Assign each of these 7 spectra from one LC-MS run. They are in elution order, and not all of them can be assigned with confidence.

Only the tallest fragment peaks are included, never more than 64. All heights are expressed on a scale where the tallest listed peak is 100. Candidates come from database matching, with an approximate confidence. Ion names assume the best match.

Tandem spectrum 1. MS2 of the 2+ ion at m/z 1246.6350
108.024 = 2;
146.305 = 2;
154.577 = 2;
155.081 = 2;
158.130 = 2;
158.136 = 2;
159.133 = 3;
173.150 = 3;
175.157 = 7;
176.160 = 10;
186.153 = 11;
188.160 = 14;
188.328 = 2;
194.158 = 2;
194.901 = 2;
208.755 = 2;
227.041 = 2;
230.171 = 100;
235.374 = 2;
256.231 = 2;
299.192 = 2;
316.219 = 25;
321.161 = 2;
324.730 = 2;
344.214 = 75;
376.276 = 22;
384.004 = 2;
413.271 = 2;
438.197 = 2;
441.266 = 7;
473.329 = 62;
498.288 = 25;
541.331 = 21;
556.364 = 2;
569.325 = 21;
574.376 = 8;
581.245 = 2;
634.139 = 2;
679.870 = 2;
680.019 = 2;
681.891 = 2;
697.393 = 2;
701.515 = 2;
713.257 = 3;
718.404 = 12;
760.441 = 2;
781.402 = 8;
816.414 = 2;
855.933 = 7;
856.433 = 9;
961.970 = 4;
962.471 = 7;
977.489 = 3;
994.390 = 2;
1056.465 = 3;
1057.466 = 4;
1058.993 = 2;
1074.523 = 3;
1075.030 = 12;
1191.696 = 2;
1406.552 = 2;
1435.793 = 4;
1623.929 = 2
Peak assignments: 155.081 [internal PG]; 230.171 [intact tag]; 316.219 [a1]; 344.214 [b1]; 376.276 [y1]; 413.271 [a2]; 438.197 [internal PGAPN(+0.98)]; 441.266 [b2]; 473.329 [y2]; 498.288 [b3]; 541.331 [a4]; 556.364 [y3-H2O]; 569.325 [b4]; 574.376 [y3]; 718.404 [y9²⁺]; 760.441 [y5]; 781.402 [b6]; 855.933 [y11²⁺]; 856.433 [y11²⁺+i]; 961.970 [y13²⁺]; 962.471 [y13²⁺+i]; 977.489 [y7]; 1056.465 [b8]; 1057.466 [b8+i]; 1074.523 [y16²⁺]; 1075.030 [y16²⁺+i]; 1435.793 [y9]
ID: (+229.16)-NPGAPN(+0.98)C(+57.02)DK(+229.16)TGC(+57.02)GETPK(+229.16) as its M+1 isotope
Estimated probability: 0.90
Modifications: a TMT 6/10/11-plex tag on the N-terminus, deamidation on N6, carbamidomethylation on C7, a TMT 6/10/11-plex tag on K9, carbamidomethylation on C12 and a TMT 6/10/11-plex tag on K17; Elemental formula: C95[13C]12H174N25[15N]3O35S2; Matched intensity: 81%; Taxon: Mus musculus; Measured neutral mass: 2491.255 Da (M+1 peak)

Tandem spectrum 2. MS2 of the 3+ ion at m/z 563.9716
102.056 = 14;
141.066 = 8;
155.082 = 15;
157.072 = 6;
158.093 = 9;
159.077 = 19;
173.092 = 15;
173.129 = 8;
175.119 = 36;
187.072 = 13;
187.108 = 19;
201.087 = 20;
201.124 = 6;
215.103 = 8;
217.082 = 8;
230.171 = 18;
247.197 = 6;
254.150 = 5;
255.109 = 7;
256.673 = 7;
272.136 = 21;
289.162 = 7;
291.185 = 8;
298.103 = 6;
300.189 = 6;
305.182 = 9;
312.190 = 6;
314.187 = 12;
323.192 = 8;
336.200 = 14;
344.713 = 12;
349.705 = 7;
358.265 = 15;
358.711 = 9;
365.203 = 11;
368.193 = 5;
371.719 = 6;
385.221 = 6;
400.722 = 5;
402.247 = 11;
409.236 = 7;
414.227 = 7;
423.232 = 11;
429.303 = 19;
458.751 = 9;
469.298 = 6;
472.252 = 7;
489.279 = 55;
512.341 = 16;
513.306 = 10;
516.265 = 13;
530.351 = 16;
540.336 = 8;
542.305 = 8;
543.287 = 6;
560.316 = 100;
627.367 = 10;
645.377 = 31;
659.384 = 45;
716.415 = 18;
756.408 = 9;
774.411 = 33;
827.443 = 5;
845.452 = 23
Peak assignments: 102.056 [imm. E]; 141.066 [internal AS-H2O]; 155.082 [internal AT-H2O]; 158.093 [y1-NH3]; 159.077 [internal AS]; 173.092 [internal AT]; 173.129 [internal SL-CO]; 175.119 [y1]; 187.072 [internal DA]; 187.108 [internal DV-CO]; 201.087 [internal AE]; 201.124 [internal SL]; 215.103 [internal DV]; 217.082 [internal TD]; 230.171 [intact tag]; 256.673 [b3-H2O²⁺]; 272.136 [y2-NH3]; 289.162 [y2]; 314.187 [b4-H2O²⁺]; 323.192 [b4²⁺]; 349.705 [b5-H2O²⁺]; 358.265 [b1]; 358.711 [b5²⁺]; 385.221 [y3-NH3]; 402.247 [y3]; 414.227 [b6-H2O²⁺]; 423.232 [b6²⁺]; 429.303 [b2]; 458.751 [b7²⁺]; 472.252 [y4-NH3]; 489.279 [y4]; 512.341 [b3-H2O]; 516.265 [b8²⁺]; 530.351 [b3]; 542.305 [y5-H2O]; 543.287 [y5-NH3]; 560.316 [y5]; 627.367 [b4-H2O]; 645.377 [b4]; 659.384 [y6]; 716.415 [b5]; 774.411 [y7]; 827.443 [b6-H2O]; 845.452 [b6]
ID: (+229.16)-KATDAEADVASLNR
Estimated probability: 0.85
Competing matches: K(+229.16)ATDAEADVASLNR (0.15)
Modifications: a TMT 6/10/11-plex tag on the N-terminus; Elemental formula: C67[13C]4H121N20[15N]O26; Matched intensity: 83%; Measured neutral mass: 1688.893 Da

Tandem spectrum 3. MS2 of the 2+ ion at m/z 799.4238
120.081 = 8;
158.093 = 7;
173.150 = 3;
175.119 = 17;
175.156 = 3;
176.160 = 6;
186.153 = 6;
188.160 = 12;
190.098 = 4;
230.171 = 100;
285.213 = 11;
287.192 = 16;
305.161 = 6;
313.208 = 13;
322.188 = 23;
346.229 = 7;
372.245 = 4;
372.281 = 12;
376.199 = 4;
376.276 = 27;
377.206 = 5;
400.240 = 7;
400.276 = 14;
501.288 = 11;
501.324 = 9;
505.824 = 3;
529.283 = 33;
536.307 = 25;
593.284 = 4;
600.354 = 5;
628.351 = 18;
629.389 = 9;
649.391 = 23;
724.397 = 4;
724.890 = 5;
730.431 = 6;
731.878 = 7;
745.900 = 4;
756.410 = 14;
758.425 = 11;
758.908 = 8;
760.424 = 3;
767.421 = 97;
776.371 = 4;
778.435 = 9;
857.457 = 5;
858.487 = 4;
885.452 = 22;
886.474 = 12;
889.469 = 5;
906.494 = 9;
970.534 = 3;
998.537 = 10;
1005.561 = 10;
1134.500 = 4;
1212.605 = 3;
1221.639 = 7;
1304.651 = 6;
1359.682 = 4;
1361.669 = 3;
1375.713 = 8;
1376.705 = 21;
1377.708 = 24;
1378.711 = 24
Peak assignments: 230.171 [intact tag]; 376.276 [y1]; 377.206 [b1]; 400.240 [b2-CH4SO]; 529.283 [b3-CH4SO]; 536.307 [y2]; 593.284 [b3]; 628.351 [b4-CH4SO]; 649.391 [y3]; 756.410 [b5-CH4SO]; 760.424 [y4-H2O]; 767.421 [precursor-CH4SO²⁺]; 778.435 [y4]; 885.452 [b6-CH4SO]; 889.469 [y5-NH3]; 906.494 [y5]; 998.537 [b7-CH4SO]; 1005.561 [y6]; 1221.639 [y8]
ID: (+229.16)-M(+15.99)SEVQELC(+57.02)K(+229.16)
Estimated probability: 0.99
Modifications: a TMT 6/10/11-plex tag on the N-terminus, oxidation on M1, carbamidomethylation on C8 and a TMT 6/10/11-plex tag on K9; Elemental formula: C61[13C]8H118N14[15N]2O22S2; Matched intensity: 53%; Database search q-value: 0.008; Taxon: Mus musculus; Measured neutral mass: 1596.833 Da

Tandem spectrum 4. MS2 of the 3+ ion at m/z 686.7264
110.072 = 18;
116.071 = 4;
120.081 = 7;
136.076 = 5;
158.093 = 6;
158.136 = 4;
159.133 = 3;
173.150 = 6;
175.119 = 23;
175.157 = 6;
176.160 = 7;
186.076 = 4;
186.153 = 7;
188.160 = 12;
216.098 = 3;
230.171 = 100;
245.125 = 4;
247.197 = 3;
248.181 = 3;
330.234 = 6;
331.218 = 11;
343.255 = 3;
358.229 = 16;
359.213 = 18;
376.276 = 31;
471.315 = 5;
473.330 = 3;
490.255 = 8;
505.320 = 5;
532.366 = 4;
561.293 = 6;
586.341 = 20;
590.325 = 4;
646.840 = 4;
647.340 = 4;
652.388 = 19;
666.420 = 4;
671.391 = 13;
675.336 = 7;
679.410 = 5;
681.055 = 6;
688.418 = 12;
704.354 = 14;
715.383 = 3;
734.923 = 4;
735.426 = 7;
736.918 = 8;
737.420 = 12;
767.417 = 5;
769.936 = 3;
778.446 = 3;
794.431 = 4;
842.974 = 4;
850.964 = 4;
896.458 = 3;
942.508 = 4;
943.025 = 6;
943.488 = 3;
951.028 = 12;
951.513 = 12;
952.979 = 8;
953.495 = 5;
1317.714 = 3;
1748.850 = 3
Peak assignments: 158.093 [y1-NH3]; 175.119 [y1]; 230.171 [intact tag]; 245.125 [y2-NH3]; 330.234 [a1]; 358.229 [b1]; 471.315 [b2]; 586.341 [b3]; 590.325 [y5]; 681.055 [precursor-NH3³⁺]; 715.383 [b4]; 734.923 [b9²⁺]; 735.426 [b9²⁺+i]; 736.918 [y11²⁺]; 737.420 [y11²⁺+i]; 778.446 [b10²⁺]; 794.431 [y12²⁺]
ID: (+229.16)-QLDEK(+229.16)D(-18.01)SLVSQLSR
Estimated probability: 0.50
Competing matches: (+229.16)-QLDEK(+229.16)DS(-18.01)LVSQLSR (0.15); something unlisted (0.35)
Measured neutral mass: 2057.157 Da

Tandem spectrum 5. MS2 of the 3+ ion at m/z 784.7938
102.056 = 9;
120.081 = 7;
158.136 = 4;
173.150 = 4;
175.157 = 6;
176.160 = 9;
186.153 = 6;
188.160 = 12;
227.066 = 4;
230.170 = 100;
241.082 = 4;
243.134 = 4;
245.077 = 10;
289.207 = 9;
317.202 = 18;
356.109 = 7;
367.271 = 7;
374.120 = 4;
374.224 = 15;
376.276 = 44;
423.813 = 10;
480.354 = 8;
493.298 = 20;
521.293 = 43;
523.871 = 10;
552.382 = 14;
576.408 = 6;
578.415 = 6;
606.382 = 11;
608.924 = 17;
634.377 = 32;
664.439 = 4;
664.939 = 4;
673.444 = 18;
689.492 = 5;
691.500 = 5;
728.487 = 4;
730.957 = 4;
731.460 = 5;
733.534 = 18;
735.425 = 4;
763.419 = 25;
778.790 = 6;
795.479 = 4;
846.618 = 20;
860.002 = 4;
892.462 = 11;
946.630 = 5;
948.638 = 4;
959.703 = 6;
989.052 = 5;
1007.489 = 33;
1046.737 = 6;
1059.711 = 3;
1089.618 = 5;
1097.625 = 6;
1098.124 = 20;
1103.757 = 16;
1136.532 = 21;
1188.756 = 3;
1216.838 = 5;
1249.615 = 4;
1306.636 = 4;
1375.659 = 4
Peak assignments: 102.056 [imm. E]; 230.170 [intact tag]; 367.271 [y2²⁺]; 376.276 [y1]; 552.382 [y6²⁺]; 664.439 [y8-H2O²⁺]; 664.939 [y8-H2O²⁺+i]; 673.444 [y8²⁺]; 730.957 [y9²⁺]; 731.460 [y9²⁺+i]; 733.534 [y2]; 1103.757 [y6]
ID: (+229.16)-ARIC(+57.02)C(+57.02)DLEVLASK(+229.16)K(+229.16) as its M+2 isotope
Estimated probability: 0.35
Competing matches: something unlisted (0.65)
Measured neutral mass: 2351.360 Da (M+2 peak)

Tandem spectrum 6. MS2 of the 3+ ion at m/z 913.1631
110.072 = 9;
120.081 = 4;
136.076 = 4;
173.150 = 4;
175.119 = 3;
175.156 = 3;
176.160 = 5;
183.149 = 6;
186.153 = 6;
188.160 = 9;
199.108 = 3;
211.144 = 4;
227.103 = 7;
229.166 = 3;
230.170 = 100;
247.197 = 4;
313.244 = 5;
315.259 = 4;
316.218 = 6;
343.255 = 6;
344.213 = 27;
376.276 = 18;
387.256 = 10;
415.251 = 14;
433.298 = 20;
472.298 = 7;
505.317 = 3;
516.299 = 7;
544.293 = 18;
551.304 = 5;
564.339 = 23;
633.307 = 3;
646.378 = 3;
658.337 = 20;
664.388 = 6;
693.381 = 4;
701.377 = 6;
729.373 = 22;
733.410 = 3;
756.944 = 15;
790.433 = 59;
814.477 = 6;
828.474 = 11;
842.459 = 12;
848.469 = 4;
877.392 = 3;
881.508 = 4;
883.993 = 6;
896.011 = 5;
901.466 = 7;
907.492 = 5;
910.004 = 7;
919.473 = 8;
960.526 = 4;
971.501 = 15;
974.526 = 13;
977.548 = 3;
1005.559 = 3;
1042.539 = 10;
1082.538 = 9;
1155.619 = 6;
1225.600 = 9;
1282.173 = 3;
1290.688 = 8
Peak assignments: 136.076 [imm. Y]; 199.108 [internal EP-CO]; 227.103 [internal EP]; 230.170 [intact tag]; 316.218 [a1]; 344.213 [b1]; 376.276 [y1]; 387.256 [a2]; 415.251 [b2]; 433.298 [y2]; 516.299 [a3]; 544.293 [b3]; 564.339 [y3]; 646.378 [internal K(+229.16)E(+14.02)Y-H2O]; 658.337 [b4]; 664.388 [internal K(+229.16)E(+14.02)Y]; 693.381 [y4]; 701.377 [a5]; 729.373 [b5]; 756.944 [b10²⁺]; 790.433 [y5]; 828.474 [b11²⁺]; 842.459 [b6]; 848.469 [y10²⁺]; 883.993 [y11²⁺]; 901.466 [y6-H2O]; 907.492 [precursor-NH3³⁺]; 910.004 [b12²⁺]; 919.473 [y6]; 971.501 [b7]; 974.526 [b13²⁺]; 1042.539 [b8]; 1082.538 [y7]; 1155.619 [b9]; 1225.600 [y8]
ID: (+229.16)-NAENAIEALK(+229.16)E(+14.02)YEPEMGK(+229.16)
Estimated probability: 0.90
Modifications: a TMT 6/10/11-plex tag on the N-terminus, a TMT 6/10/11-plex tag on K10, methylation on E11 and a TMT 6/10/11-plex tag on K18; Elemental formula: C112[13C]12H200N25[15N]3O38S; Matched intensity: 79%; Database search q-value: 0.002; Measured neutral mass: 2736.467 Da

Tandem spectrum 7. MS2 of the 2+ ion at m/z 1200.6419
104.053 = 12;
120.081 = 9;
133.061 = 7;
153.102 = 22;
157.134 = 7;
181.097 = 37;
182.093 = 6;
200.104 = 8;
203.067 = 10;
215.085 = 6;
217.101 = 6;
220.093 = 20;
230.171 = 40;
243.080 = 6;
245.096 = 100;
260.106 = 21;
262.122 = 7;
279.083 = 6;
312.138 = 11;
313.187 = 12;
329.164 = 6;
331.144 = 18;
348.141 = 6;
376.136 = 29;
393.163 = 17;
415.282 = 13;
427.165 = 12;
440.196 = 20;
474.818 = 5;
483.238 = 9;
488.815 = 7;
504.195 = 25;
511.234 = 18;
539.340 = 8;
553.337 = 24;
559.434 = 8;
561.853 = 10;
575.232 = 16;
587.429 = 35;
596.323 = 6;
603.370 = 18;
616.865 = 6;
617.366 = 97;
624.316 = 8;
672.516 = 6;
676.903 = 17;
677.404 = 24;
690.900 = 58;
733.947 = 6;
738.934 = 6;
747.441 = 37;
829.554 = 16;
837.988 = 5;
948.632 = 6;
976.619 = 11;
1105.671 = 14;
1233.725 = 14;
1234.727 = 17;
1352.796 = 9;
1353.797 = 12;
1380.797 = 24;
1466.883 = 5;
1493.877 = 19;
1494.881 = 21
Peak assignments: 104.053 [imm. M]; 120.081 [imm. F]; 133.061 [y1]; 203.067 [y2-NH3]; 220.093 [y2]; 230.171 [intact tag]; 313.187 [internal QAI]; 331.144 [internal MQA]; 376.136 [internal PM(+15.99)M]; 504.195 [internal PM(+15.99)MQ]; 559.434 [a1]; 575.232 [internal PM(+15.99)MQA]; 587.429 [b1]; 672.516 [a2]; 738.934 [b8-NH3²⁺]; 747.441 [b8²⁺]; 829.554 [b3]; 948.632 [a4]; 976.619 [b4]; 1105.671 [b5]; 1233.725 [b6]; 1234.727 [b6+i]; 1352.796 [a7]; 1353.797 [a7+i]; 1380.797 [b7]; 1493.877 [b8]; 1494.881 [b8+i]
ID: (+229.16)-K(+229.16)IEFEQFLPM(+15.99)MQAISN
Estimated probability: 0.50
Competing matches: (+229.16)-K(+229.16)IEFEQFLPMM(+15.99)QAISN (0.45)
Taxon: Mus musculus; Measured neutral mass: 2399.269 Da

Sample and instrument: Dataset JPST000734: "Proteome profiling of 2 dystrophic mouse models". The sample analysed here came from Mus musculus. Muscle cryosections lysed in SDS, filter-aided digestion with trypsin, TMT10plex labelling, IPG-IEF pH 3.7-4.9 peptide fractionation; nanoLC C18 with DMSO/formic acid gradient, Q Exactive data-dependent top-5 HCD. The sample: strain: C57BL/6 background; material: tibialis anterior muscle; health: mixed: healthy and Duchenne muscular dystrophy models; time: 16 weeks of age; multiplexed genotypes: wild type, mdx, mdx52 (3 mice each); fraction: IEF fraction 50. The protein sample was treated with trypsin for digestion. Fragmentation: HCD; instrument: Q Exactive.